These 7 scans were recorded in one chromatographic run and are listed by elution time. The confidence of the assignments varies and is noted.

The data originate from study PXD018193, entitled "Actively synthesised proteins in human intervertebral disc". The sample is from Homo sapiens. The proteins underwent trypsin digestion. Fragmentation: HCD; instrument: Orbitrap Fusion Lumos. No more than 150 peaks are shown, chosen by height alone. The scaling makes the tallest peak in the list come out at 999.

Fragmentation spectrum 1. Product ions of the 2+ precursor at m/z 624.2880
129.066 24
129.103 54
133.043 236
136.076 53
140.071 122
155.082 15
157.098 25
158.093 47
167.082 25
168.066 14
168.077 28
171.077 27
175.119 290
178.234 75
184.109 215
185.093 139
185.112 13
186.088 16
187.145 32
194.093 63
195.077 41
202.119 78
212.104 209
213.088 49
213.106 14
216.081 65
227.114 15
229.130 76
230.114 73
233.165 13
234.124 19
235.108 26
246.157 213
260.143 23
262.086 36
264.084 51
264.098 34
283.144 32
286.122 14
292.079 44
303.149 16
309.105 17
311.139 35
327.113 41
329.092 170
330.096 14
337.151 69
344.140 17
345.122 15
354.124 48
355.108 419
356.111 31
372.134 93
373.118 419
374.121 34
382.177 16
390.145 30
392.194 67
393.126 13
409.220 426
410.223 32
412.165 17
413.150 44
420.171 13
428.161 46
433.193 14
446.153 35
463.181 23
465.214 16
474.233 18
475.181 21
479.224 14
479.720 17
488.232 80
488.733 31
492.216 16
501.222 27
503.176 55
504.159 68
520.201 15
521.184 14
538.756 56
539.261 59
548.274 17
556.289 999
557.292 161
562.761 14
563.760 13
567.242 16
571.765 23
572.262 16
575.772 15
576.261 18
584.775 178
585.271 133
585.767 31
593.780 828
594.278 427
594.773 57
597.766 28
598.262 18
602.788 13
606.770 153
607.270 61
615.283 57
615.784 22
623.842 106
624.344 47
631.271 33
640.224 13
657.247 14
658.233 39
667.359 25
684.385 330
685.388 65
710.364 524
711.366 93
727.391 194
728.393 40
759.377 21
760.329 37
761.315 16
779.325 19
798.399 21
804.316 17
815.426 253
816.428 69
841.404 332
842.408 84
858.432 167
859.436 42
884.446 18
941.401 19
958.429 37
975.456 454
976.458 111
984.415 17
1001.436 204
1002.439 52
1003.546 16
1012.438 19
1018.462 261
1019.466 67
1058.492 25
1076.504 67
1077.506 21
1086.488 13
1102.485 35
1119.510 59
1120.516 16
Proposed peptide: QTC[+57.0215]MK[+43.0058]FYAR, probability 90%
Fragment annotation: 556.289 y4 | 710.364 y5-NH3 | 409.220 y3 | 373.118 b3-NH3 | 841.404 y6-NH3 | 175.119 y1 | 1018.462 y7 | 133.043 immonium C(cam) | 246.157 y2 | 212.104 b2-H2O | 1001.436 y7-NH3 | 727.391 y5 | 858.432 y6 | 557.292 y4 isotope | 711.366 y5-NH3 isotope | 372.134 b3-H2O | 842.408 y6-NH3 isotope | 202.119 a2 | 229.130 y2-NH3 | 230.114 b2 | 504.159 b4-NH3 | 392.194 y3-NH3 | 1019.466 y7 isotope | 539.261 y4-NH3 | 1119.510 y8 | 615.283 p-H2O 2+ | 503.176 b4-H2O | 136.076 immonium Y | 1002.439 y7-NH3 isotope | 264.084 int C[+57.0215]M-CO | 213.088 b2-NH3 | 158.093 y1-NH3 | 292.079 int C[+57.0215]M | 859.436 y6 isotope | 728.393 y5 isotope | 262.086 int TC[+57.0215] | 1102.485 y8-NH3 | 311.139 int FY | 374.121 b3-NH3 isotope | 410.223 y3 isotope | 283.144 int FY-CO | 390.145 b3 | 501.222 y7-NH3 2+ | 235.108 int YA | 463.181 int C[+57.0215]MK[+43.0058] | 615.784 p-H2O 2+ isotope | 984.415 b7-H2O | 303.149 int MK[+43.0058] | 382.177 int FYA | 1120.516 y8 isotope | 521.184 b4 | 213.106 b2-H2O isotope | 393.126 int TC[+57.0215]M

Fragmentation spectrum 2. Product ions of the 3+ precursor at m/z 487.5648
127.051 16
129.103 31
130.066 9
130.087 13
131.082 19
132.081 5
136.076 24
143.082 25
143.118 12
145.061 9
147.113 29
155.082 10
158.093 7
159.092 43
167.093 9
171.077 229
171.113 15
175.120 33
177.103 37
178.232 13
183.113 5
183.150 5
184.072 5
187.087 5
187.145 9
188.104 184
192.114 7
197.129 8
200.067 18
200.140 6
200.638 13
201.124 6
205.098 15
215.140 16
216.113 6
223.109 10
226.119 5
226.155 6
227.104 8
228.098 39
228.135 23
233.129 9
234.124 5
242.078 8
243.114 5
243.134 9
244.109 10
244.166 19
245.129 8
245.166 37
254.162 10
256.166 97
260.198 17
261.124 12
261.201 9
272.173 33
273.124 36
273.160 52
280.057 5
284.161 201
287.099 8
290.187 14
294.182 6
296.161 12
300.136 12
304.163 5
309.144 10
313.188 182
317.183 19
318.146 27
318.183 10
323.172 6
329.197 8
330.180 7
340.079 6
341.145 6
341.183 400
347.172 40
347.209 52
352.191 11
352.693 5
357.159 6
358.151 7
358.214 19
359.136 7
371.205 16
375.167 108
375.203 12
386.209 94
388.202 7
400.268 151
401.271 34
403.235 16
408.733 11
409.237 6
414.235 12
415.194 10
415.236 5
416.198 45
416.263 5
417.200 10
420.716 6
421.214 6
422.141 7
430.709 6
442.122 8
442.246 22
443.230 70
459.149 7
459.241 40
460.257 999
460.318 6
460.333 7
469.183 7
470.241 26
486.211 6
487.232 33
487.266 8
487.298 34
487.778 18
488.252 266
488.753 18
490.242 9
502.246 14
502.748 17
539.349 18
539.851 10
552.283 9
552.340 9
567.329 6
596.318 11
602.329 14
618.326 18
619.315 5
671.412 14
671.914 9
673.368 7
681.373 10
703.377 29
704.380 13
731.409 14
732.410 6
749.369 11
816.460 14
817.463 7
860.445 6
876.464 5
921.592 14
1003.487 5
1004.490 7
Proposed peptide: [+57.0215]-DNDGWLTSDPRK, probability 35%
Fragment annotation: 400.268 y3 | 159.092 immonium W | 401.271 y3 isotope | 129.103 y1-H2O | 703.377 y6 | 147.113 y1 | 602.329 y5 | 816.460 y7 | 130.087 y1-NH3 | 200.638 y3 2+ | 704.380 y6 isotope | 352.191 y6 2+ | 408.733 y7 2+ | 145.061 a1 | 287.099 b2 | 442.122 b4-NH3 | 459.149 b4 | 817.463 y7 isotope | 409.237 y7 2+ isotope | 352.693 y6 2+ isotope

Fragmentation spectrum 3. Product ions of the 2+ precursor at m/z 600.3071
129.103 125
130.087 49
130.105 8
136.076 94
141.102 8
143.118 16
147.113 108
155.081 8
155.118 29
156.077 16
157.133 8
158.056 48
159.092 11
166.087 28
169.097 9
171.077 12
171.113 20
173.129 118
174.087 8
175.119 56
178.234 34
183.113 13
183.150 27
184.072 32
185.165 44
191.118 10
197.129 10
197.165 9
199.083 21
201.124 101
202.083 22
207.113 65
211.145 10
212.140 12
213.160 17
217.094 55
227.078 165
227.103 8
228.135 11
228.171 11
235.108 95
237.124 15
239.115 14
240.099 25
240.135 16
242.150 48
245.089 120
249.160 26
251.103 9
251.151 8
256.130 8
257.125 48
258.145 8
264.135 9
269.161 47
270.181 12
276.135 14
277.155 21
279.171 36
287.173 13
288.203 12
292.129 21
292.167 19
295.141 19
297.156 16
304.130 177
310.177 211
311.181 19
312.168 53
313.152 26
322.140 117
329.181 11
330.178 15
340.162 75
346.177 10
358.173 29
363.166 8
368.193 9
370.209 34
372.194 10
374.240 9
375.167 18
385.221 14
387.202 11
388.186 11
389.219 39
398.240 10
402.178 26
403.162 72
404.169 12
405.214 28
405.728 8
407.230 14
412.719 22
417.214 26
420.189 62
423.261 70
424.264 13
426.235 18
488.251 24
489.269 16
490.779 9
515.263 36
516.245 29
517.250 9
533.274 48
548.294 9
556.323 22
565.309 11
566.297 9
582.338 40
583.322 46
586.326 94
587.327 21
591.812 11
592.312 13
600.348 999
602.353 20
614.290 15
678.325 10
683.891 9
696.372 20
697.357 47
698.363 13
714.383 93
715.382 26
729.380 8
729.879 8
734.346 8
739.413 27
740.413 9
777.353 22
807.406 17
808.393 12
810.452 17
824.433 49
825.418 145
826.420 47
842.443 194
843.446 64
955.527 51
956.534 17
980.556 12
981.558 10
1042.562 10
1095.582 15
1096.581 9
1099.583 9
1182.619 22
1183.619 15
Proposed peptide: [+43.0058]-GGSIQQYIYK, probability 90%
Fragment annotation: 310.177 y2 | 842.443 y6 | 227.078 b3-H2O | 825.418 y6-NH3 | 129.103 y1-H2O | 245.089 b3 | 147.113 y1 | 136.076 immonium Y | 586.326 y4 | 714.383 y5 | 340.162 b4-H2O | 423.261 y3 | 843.446 y6 isotope | 420.189 int QQY | 217.094 a3 | 955.527 y7 | 130.087 y1-NH3 | 533.274 int IQQY | 158.056 b2 | 826.420 y6-NH3 isotope | 697.357 y5-NH3 | 370.209 int IQQ | 358.173 b4 | 405.214 int QYI | 715.382 y5 isotope | 777.353 b7 | 587.327 y4 isotope | 292.167 y2-H2O | 311.181 y2 isotope | 956.534 y7 isotope | 240.135 int GSI-H2O | 614.290 b6 | 330.178 a4 | 698.363 y5-NH3 isotope | 424.264 y3 isotope | 329.181 int SIQ | 1042.562 y8 | 1099.583 y9 | 258.145 int GSI | 130.105 y1-H2O isotope

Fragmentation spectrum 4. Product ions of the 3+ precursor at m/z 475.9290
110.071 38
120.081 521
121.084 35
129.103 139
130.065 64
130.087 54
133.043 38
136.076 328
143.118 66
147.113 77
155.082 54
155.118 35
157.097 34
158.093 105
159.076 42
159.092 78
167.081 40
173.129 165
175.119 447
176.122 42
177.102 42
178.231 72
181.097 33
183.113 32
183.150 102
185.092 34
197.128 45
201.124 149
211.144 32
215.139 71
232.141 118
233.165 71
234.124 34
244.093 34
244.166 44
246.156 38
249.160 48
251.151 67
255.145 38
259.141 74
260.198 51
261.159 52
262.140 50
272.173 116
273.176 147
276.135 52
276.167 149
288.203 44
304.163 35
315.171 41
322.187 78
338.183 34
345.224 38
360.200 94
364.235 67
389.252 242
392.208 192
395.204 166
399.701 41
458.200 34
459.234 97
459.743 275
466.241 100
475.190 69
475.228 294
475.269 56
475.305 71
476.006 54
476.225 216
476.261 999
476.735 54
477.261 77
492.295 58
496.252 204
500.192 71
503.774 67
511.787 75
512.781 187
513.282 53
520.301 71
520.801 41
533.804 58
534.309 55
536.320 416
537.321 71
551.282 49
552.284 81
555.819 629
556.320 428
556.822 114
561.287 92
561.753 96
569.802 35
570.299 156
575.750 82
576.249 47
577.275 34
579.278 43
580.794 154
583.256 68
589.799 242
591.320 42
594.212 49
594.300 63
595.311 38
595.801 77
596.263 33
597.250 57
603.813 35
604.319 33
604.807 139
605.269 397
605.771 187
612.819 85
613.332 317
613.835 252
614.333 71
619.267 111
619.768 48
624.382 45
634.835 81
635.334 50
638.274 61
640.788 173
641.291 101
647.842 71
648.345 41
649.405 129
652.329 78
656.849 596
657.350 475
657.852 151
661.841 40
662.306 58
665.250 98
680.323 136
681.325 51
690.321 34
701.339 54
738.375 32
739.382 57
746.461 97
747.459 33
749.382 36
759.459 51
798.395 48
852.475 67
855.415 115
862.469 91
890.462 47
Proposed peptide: no confident match

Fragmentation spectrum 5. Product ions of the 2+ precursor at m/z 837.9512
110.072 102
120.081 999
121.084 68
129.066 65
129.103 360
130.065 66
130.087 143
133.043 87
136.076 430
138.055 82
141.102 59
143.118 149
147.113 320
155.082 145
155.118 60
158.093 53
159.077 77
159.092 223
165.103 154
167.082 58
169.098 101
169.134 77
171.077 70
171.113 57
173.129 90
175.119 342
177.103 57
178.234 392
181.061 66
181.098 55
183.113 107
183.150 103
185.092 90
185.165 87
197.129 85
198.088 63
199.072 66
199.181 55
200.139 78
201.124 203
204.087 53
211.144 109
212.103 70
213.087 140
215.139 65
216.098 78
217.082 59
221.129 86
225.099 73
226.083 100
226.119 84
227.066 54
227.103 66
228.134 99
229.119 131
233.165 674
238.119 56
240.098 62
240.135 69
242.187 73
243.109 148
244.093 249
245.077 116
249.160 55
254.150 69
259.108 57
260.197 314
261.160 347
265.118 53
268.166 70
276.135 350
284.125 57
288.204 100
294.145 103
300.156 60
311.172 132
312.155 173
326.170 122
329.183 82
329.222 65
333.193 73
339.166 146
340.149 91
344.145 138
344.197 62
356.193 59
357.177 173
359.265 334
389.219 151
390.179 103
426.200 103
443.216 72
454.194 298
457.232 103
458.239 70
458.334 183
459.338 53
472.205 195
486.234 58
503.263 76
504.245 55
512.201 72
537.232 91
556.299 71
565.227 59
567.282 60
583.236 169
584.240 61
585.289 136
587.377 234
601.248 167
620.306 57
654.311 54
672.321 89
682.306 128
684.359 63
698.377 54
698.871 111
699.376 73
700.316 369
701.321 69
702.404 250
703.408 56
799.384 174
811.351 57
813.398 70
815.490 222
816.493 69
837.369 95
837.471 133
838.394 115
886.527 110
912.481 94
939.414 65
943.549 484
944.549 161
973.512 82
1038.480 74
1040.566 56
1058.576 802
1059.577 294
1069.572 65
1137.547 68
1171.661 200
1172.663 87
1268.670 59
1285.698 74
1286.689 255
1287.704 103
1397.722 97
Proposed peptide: IFQN[+0.9840]LN[+0.9840]GALDEVVLK, probability 98%
Fragment annotation: 120.081 immonium F | 1058.576 y10 | 233.165 a2 | 943.549 y9 | 129.103 y1-H2O | 261.160 b2 | 359.265 y3 | 147.113 y1 | 260.197 y2 | 1059.577 y10 isotope | 1286.689 y12 | 702.404 y6 | 244.093 int N[+0.9840]GA | 587.377 y5 | 815.490 y7 | 1171.661 y11 | 472.205 int QN[+0.9840]LN[+0.9840] | 458.334 y4 | 357.177 int QN[+0.9840]L | 944.549 y9 isotope | 389.219 b3 | 130.087 y1-NH3 | 344.145 int N[+0.9840]LN[+0.9840] | 698.871 y13-H2O 2+ | 886.527 y8 | 457.232 int LDEV | 1172.663 y11 isotope | 242.187 y2-H2O | 699.376 y13-H2O 2+ isotope | 443.216 int DEVV | 816.493 y7 isotope | 121.084 immonium F isotope | 300.156 int ALD | 1268.670 y12-H2O | 486.234 b4-H2O | 703.408 y6 isotope | 1040.566 y10-H2O | 504.245 b4 | 459.338 y4 isotope

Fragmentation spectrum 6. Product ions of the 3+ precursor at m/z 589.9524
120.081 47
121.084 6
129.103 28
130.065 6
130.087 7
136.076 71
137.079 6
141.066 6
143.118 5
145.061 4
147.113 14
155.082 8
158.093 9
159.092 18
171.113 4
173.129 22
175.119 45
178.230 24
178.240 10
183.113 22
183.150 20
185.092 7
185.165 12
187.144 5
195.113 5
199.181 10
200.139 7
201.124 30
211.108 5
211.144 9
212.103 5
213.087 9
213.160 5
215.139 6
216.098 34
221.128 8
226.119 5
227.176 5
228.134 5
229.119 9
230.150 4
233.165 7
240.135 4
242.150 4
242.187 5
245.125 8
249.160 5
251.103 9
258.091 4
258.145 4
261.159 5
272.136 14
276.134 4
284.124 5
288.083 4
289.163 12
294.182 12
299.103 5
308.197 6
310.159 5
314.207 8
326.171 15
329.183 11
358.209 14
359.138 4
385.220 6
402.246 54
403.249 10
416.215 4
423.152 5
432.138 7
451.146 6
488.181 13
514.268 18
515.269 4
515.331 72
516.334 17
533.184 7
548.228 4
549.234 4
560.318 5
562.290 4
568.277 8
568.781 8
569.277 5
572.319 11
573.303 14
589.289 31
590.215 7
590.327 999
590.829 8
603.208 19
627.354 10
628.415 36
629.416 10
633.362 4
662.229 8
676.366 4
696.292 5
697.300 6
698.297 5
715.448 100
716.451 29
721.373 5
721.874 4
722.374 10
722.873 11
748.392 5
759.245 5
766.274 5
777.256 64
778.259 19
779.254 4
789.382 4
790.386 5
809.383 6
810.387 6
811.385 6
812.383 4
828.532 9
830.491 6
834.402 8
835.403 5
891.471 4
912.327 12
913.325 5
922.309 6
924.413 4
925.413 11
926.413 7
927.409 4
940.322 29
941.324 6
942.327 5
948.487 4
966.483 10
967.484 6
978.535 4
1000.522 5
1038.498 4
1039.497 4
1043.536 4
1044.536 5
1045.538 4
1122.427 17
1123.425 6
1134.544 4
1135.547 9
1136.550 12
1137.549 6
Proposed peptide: [+43.0058]-MPC[+57.0215]TEDYLSLILNR, probability 80%
Fragment annotation: 715.448 y6 | 515.331 y4 | 136.076 immonium Y | 777.256 b6 | 402.246 y3 | 175.119 y1 | 628.415 y5 | 201.124 int LS | 716.451 y6 isotope | 940.322 b7 | 173.129 int LS-CO | 183.113 int LS-H2O | 603.208 int PC[+57.0215]TED | 778.259 b6 isotope | 516.334 y4 isotope | 1122.427 b9-H2O | 272.136 y2-NH3 | 488.181 int PC[+57.0215]TE | 289.163 y2 | 912.327 a7 | 199.181 int LI-CO | 629.416 y5 isotope | 403.249 y3 isotope | 828.532 y7 | 158.093 y1-NH3 | 662.229 b5 | 314.207 int LSL | 432.138 b3 | 200.139 int LN-CO | 533.184 b4 | 385.220 y3-NH3 | 941.324 b7 isotope | 137.079 immonium Y isotope | 922.309 b7-H2O | 1123.425 b9-H2O isotope | 766.274 int PC[+57.0215]TEDY | 759.245 b6-H2O | 942.327 b7 2nd isotope | 227.176 int LI | 228.134 int LN | 913.325 a7 isotope | 258.091 int PC[+57.0215] | 359.138 int PC[+57.0215]T

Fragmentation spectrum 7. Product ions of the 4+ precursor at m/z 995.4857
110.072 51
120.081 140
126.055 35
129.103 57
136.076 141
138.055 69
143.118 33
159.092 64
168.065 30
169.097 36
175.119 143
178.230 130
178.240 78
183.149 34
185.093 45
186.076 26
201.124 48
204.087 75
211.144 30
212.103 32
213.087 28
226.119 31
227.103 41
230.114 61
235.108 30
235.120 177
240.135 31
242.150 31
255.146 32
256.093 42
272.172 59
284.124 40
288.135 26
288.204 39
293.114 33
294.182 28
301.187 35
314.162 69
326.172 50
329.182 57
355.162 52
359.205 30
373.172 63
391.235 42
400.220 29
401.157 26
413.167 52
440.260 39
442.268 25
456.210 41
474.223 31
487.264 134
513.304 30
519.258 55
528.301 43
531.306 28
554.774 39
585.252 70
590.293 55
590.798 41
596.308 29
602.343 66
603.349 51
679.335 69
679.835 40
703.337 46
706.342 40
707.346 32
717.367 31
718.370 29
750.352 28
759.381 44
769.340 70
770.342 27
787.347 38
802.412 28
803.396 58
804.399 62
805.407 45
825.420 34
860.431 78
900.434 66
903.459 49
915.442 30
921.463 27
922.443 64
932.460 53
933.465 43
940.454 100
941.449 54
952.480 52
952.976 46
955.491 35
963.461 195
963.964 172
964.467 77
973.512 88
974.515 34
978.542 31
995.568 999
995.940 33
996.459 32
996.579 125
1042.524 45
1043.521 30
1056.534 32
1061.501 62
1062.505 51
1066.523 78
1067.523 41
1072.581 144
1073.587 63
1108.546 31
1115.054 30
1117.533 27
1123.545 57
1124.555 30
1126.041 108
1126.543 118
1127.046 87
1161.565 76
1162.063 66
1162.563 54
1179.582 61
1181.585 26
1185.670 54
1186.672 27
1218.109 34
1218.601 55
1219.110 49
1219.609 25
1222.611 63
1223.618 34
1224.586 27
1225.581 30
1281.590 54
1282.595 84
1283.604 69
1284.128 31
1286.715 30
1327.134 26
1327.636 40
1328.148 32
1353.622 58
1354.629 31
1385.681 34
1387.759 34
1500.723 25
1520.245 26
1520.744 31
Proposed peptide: HPPPVPAEDPAAFSMLAPLDPLGHNYGVYTVTDQSPR plus a sodium ion in place of a proton (+21.982 Da), site not determined, probability 90%
Fragment annotation: 235.120 b2 | 175.119 y1 | 136.076 immonium Y | 120.081 immonium F | 487.264 y4 | 1126.543 y20 2+ isotope | 1126.041 y20 2+ | 940.454 b9 | 1127.046 y20 2+ 2nd isotope | 1066.523 y9 | 1161.565 y21 2+ | 314.162 b3-H2O | 1162.063 y21 2+ isotope | 922.443 b9-H2O | 1222.611 y11 | 1179.582 b12 | 272.172 y2 | 590.293 b12 2+ | 1218.601 y22 2+ isotope | 519.258 b10 2+ | 941.449 b9 isotope | 1162.563 y21 2+ 2nd isotope | 355.162 int DPAA | 413.167 int PAED | 952.480 y17 2+ | 110.072 immonium H | 903.459 y8 | 1219.110 y22 2+ 2nd isotope | 703.337 y6 | 952.976 y17 2+ isotope | 528.301 b5 | 391.235 int PPPV | 590.798 b12 2+ isotope | 1067.523 y9 isotope | 284.124 int DPA | 1327.636 y24 2+ isotope | 554.774 b11 2+ | 825.420 b8 | 1218.109 y22 2+ | 1385.681 y12 | 1223.618 y11 isotope | 1328.148 y24 2+ 2nd isotope | 255.146 y2-NH3 | 240.135 int PAA | 1108.546 b11 | 1520.744 y28 2+ isotope | 359.205 y3 | 294.182 int PPV | 802.412 y7 | 750.352 y13 2+ | 1117.533 y20-NH3 2+ | 1520.245 y28 2+ | 1327.134 y24 2+ | 1219.609 y22 2+ 3rd isotope